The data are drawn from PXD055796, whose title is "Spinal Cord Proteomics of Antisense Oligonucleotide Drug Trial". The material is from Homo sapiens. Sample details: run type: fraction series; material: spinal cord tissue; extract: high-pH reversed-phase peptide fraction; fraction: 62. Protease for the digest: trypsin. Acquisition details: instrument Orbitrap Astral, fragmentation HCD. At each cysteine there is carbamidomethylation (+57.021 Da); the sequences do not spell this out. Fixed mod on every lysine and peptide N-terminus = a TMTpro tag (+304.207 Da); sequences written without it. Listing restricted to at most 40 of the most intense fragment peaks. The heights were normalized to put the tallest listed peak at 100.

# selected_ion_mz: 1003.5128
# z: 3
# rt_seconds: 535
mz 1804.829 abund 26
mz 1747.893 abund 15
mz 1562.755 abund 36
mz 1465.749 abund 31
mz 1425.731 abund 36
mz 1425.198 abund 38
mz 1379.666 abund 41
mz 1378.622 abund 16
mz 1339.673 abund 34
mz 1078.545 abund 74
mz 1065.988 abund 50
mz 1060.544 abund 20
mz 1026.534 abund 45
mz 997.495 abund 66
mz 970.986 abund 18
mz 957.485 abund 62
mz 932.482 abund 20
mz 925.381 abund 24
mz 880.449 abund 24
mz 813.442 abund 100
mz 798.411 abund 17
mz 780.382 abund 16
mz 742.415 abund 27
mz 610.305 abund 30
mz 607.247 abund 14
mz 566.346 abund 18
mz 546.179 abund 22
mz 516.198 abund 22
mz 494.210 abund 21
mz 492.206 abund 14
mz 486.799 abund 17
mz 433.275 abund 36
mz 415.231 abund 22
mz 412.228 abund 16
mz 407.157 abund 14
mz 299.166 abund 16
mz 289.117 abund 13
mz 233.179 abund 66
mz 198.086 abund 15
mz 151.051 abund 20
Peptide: QMAYENLNDKDQELGEYLAR, 60%
Peak labels:
- y11^2, 813.442
- y9, 1078.545
- precursor-H2O^3, 997.495
- b11-NH3^2, 957.485
- b1, 433.275
- y8-H2O, 932.482
- y9-H2O, 1060.544
- b4, 798.411
- int(YEN), 407.157